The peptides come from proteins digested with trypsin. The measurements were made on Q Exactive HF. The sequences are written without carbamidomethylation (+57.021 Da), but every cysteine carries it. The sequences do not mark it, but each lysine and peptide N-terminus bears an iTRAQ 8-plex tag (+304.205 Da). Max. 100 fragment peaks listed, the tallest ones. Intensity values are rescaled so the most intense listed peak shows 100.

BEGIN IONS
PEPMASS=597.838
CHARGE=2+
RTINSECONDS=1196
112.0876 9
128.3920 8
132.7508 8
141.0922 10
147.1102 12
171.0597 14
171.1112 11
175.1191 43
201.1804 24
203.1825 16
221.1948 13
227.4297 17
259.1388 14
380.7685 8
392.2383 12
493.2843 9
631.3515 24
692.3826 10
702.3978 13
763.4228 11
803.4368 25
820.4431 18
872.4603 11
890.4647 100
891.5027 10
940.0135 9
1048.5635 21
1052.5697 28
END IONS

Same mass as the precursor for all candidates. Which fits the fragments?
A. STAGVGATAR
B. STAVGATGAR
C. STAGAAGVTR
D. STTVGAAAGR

C, STAGAAGVTR. Per candidate, the matched b and y ions number 6 for A, 6 for B, 9 for C and 5 for D.

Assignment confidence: 0.99
Fragment matches: y1 at 175.1191; y7 at 631.3515; y8 at 702.3978; y9 at 803.4368; b1 at 392.2383; b2 at 493.2843; b5 at 692.3826; b6 at 763.4228; b7 at 820.4431; y2-NH3 at 259.1388; imm R-NH3 at 112.0876